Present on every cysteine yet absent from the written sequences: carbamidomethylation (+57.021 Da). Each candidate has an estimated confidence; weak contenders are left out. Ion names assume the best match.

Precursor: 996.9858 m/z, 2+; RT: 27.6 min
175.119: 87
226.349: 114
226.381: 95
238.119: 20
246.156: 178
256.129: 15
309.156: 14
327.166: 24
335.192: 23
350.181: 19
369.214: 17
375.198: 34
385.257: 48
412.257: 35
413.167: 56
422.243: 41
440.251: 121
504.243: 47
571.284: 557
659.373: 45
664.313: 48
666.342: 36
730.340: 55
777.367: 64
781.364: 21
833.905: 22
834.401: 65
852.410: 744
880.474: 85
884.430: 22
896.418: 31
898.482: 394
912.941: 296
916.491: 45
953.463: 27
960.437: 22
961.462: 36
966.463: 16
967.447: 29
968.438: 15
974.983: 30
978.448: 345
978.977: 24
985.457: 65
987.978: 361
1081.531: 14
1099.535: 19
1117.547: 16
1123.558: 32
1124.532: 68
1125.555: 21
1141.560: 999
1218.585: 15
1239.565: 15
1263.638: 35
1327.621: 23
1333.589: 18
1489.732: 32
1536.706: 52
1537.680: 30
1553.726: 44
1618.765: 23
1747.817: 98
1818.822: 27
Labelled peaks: y1 = 175.119, y2 = 246.156, y3 = 375.198, y4 = 504.243, y6 = 730.340, y10 = 1141.560, y10++ = 571.284, y12 = 1327.621, y12++ = 664.313, y14 = 1553.726, y14++ = 777.367, y15++ = 833.905, y16++ = 884.430, y17++ = 912.941, y18++ = 961.462, b4 = 327.166, b5 = 440.251, b7 = 666.342, b9 = 852.410, b13 = 1263.638, b15 = 1489.732, b16 = 1618.765, b17 = 1747.817, y10-H2O = 1123.558, y10-NH3 = 1124.532, y11-NH3 = 1239.565, y14-NH3 = 1536.706, b4-H2O = 309.156, b5-H2O = 422.243, b9-H2O = 834.401, a5 = 412.257, precursor-H2O++ = 987.978, internal-PGT-H2O = 238.119, internal-PGT = 256.129, internal-PGTL = 369.214, internal-PEAD = 413.167
Plausible peptides:
1. APGTLPEADPSARPEEEAR | firm
Calculated mass: 1991.9548 Da; Precursor mass error: +1.1 ppm; Share of listed intensity explained: 73%; Protein: NEDD4-binding protein 3 (N4BP3, O15049); Location: 349-367; Order not shown by the fragments: P6-E7, A8-D9, P10-R13, P14-E15

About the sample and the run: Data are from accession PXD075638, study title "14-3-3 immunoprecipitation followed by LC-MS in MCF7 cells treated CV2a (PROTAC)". Material from Homo sapiens was analysed. The sample: strain: MCF7; material: cells; extract: pan-14-3-3 immunoprecipitation. Protease: trypsin. The measurements used Orbitrap Exploris 480 as the mass spectrometer and HCD for fragmentation.